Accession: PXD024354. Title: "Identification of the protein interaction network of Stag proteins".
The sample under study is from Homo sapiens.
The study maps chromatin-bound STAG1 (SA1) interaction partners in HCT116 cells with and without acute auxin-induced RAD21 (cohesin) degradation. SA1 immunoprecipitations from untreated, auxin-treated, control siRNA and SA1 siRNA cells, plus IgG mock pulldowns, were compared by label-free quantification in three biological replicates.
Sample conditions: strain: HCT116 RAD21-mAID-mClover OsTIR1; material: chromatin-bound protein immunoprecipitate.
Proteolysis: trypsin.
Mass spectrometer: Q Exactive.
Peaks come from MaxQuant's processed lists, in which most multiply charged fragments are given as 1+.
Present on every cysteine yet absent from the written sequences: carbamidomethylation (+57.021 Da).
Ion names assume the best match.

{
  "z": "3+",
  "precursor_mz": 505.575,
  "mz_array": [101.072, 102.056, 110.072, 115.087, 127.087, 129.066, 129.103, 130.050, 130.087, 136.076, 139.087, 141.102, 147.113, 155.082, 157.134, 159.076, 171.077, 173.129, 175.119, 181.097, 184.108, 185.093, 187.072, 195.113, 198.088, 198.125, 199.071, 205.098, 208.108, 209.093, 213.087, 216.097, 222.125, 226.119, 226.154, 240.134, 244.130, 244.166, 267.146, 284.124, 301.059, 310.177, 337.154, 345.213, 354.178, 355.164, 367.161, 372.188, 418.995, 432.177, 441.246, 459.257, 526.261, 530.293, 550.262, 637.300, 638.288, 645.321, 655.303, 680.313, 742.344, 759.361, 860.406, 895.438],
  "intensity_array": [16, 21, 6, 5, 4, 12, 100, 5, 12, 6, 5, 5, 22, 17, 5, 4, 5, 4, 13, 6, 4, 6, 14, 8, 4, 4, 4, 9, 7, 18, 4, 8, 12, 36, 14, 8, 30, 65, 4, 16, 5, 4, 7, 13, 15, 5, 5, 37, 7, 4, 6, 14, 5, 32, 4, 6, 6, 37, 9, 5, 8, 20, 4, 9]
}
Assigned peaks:
101.072  Q immonium
102.056  E immonium
127.087  int. PG-CO
129.103  y1-H2O
130.087  y1-NH3
147.113  y1
155.082  int. PG
159.076  int. GE-CO
187.072  int. GE
198.088  int. TN-H2O
216.097  int. TN
226.119  b2-H2O
226.154  y2-H2O
244.130  b2
244.166  y2
284.124  int. PGE
345.213  y3
354.178  b3-H2O
355.164  b3-NH3
372.188  b3
441.246  y4-H2O
459.257  y4
526.261  b5
530.293  y5
637.300  b6-H2O
645.321  y6
655.303  b6
742.344  y7-NH3
759.361  y7
860.406  y8
Interpretation: DKQPGETNDANTPK, very strong
Mods: none; Explained intensity: 73%; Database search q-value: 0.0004; Protein match: Isoform 7 of Transcription factor 7-like 2 (TCF7L2, Q9NQB0-7); Position in protein: 432-445; Organism: Homo sapiens; Observed mass: 1513.703 Da